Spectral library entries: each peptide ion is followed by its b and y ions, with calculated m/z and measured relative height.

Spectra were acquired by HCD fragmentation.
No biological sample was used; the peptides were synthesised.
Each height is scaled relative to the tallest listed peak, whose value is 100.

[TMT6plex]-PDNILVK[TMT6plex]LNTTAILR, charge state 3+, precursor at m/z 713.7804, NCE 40
175.119  100 <y1>, 287.190  2 <y5^2>, 288.203  7 <y2>, 401.287  5 <y3>, 442.250  54 <b2>, 472.324  12 <y4>, 556.293  36 <b3>, 573.372  8 <y5>,
619.897  33 <b7^2>, 629.906  8 <y9^2>, 669.377  34 <b4>, 674.420  9 <y6>, 676.439  16 <b8^2>, 679.440  10 <y10^2>, 733.461  19 <b9^2>, 735.982  13 <y11^2>,
782.461  29 <b5>, 783.985  13 <b10^2>, 788.462  21 <y7>, 792.524  5 <y12^2>, 834.508  27 <b11^2>, 870.027  26 <b12^2>, 881.529  22 <b6>, 901.547  23 <y8>,
907.059  4 <y14^2>, 926.569  9 <b13^2>, 983.111  20 <b14^2>, 1258.804  17 <y9>, 1357.873  13 <y10>, 1470.957  13 <y11>

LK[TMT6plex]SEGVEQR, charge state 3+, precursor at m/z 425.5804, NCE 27
175.119  6 <y1>, 236.178  4 <b2^2>, 279.694  6 <b3^2>, 303.178  18 <y2>, 402.696  7 <y7^2>, 432.220  36 <y3>, 471.349  76 <b2>, 531.289  14 <y4>,
558.381  14 <b3>, 581.325  29 <y8^2>, 588.310  100 <y5>, 717.353  9 <y6>, 744.445  5 <b5>, 804.385  18 <y7>

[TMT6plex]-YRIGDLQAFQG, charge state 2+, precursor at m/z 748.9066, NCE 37
204.098  14 <y2>, 351.166  3 <y3>, 393.234  2 <b1>, 417.737  67 <b5^2>, 474.279  10 <b6^2>, 538.309  100 <b7^2>, 549.335  6 <b2>, 573.827  64 <b8^2>,
647.361  29 <b9^2>, 662.419  1 <b3>, 711.391  20 <b10^2>, 719.440  3 <b4>, 834.467  52 <b5>, 947.551  15 <b6>, 1075.610  24 <b7>, 1104.580  4 <y10>,
1146.647  28 <b8>, 1293.715  13 <b9>

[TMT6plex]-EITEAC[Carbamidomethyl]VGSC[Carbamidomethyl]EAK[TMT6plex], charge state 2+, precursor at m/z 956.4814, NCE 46
359.213  100 <b1>, 376.276  17 <y1>, 447.313  11 <y2>, 472.297  32 <b2>, 573.345  22 <b3>, 576.355  4 <y3>, 702.387  31 <b4>, 736.386  3 <y4>,
773.424  15 <b5>, 823.418  2 <y5>, 880.440  4 <y6>, 933.455  7 <b6>, 979.508  1 <y7>, 1089.545  1 <b8>

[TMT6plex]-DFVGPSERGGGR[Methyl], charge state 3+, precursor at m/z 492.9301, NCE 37
189.135  2 <y1>, 258.654  4 <y5^2>, 345.197  6 <b1>, 360.199  6 <y4>, 415.217  2 <y8^2>, 443.728  3 <y9^2>, 492.266  13 <b2>, 493.262  100 <y10^2>,
566.797  15 <y11^2>, 591.334  6 <b3>, 644.828  2 <b11^2>, 648.355  12 <b4>, 832.440  1 <b6>

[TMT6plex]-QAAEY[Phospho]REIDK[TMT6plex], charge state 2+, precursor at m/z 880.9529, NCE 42
358.229  57 <b1>, 376.276  100 <y1>, 429.266  37 <b2>, 491.303  15 <y2>, 500.303  29 <b3>, 566.784  9 <y6^2>, 579.263  3 <b7^2>, 604.387  11 <y3>,
629.346  37 <b4>, 635.805  6 <b8^2>, 666.824  4 <y8^2>, 693.319  15 <b9^2>, 702.342  15 <y9^2>, 733.429  7 <y4>, 1157.519  4 <b7>, 1385.630  13 <b9>,
1403.677  6 <y9>

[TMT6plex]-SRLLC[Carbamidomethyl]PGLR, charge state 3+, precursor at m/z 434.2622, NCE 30
175.119  74 <y1>, 221.642  23 <y4^2>, 237.155  32 <b2^2>, 288.203  3 <y2>, 293.697  5 <b3^2>, 301.658  8 <y5^2>, 317.202  2 <b1>, 345.224  11 <y3>,
350.239  8 <b4^2>, 430.255  43 <b5^2>, 442.277  100 <y4>, 473.303  2 <b2>, 478.781  4 <b6^2>, 492.792  2 <y8^2>, 507.292  98 <b7^2>, 563.834  46 <b8^2>,
602.308  35 <y5>, 715.392  12 <y6>, 828.476  10 <y7>, 859.502  1 <b5>, 1013.576  9 <b7>

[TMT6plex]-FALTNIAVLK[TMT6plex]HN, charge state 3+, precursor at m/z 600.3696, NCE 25
133.061  6 <y1>, 270.120  42 <y2>, 314.192  6 <y3^2>, 370.734  19 <y4^2>, 420.269  23 <y5^2>, 455.787  14 <y6^2>, 561.360  7 <b3>, 627.378  33 <y3>,
662.407  6 <b4>, 740.462  35 <y4>, 765.495  100 <b10^2>, 776.450  49 <b5>, 839.530  24 <y5>, 889.534  8 <b6>, 910.567  11 <y6>, 960.572  13 <b7>,
1059.640  8 <b8>

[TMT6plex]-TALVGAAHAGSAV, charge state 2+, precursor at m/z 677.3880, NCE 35
189.123  2 <y2>, 331.218  6 <b1>, 402.255  8 <b2>, 404.214  2 <y5>, 475.785  64 <b8^2>, 511.303  35 <b9^2>, 515.339  17 <b3>, 539.814  36 <b10^2>,
541.273  12 <y6>, 583.330  21 <b11^2>, 612.310  2 <y7>, 614.407  16 <b4>, 618.849  8 <b12^2>, 671.429  23 <b5>, 740.369  2 <y9>, 742.466  44 <b6>,
813.503  100 <b7>, 839.437  1 <y10>, 950.562  4 <b8>

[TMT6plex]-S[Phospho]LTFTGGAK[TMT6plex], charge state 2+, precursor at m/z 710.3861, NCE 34
376.276  60 <y1>, 397.169  57 <b1>, 447.313  20 <y2>, 504.334  35 <y3>, 510.253  5 <b2>, 561.356  95 <y4>, 662.403  100 <y5>, 758.369  3 <b4>,
809.472  63 <y6>, 910.520  61 <y7>, 1023.604  43 <y8>, 1044.496  6 <b8>

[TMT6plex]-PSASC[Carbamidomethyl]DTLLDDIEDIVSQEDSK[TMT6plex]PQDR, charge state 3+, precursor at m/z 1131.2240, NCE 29
175.119  37 <y1>, 414.255  5 <b2>, 436.761  5 <y5^2>, 480.277  100 <y6^2>, 485.292  9 <b3>, 515.257  32 <y4>, 537.791  12 <y7^2>, 572.324  7 <b4>,
602.312  4 <y8^2>, 666.341  3 <y9^2>, 709.857  13 <y10^2>, 732.355  4 <b5>, 759.391  15 <y11^2>, 815.934  45 <y12^2>, 847.382  26 <b6>, 873.447  13 <y13^2>,
937.968  7 <y14^2>, 948.429  12 <b7>, 959.547  15 <y6>, 994.510  27 <y15^2>, 1052.024  27 <y16^2>, 1061.513  26 <b8>, 1074.574  8 <y7>, 1174.598  15 <b9>,
1203.617  9 <y8>, 1273.145  18 <y20^2>, 1289.625  27 <b10>, 1331.675  8 <y9>, 1404.651  28 <b11>, 1418.707  27 <y10>, 1439.207  16 <b22^2>, 1454.190  7 <y23^2>,
1489.708  4 <y24^2>, 1517.776  17 <y11>, 1609.277  20 <b25^2>, 1630.860  4 <y12>, 1646.778  7 <b13>, 1745.887  4 <y13>, 1761.805  19 <b14>, 1874.929  4 <y14>

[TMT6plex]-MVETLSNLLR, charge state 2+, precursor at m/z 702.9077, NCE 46
175.119  100 <y1>, 288.203  10 <y2>, 361.211  57 <b1>, 401.287  8 <y3>, 460.279  30 <b2>, 515.330  5 <y4>, 589.322  53 <b3>, 602.362  8 <y5>,
690.369  62 <b4>, 715.446  6 <y6>, 803.453  20 <b5>, 816.494  12 <y7>, 890.485  19 <b6>, 945.536  7 <y8>, 1004.528  13 <b7>, 1044.605  7 <y9>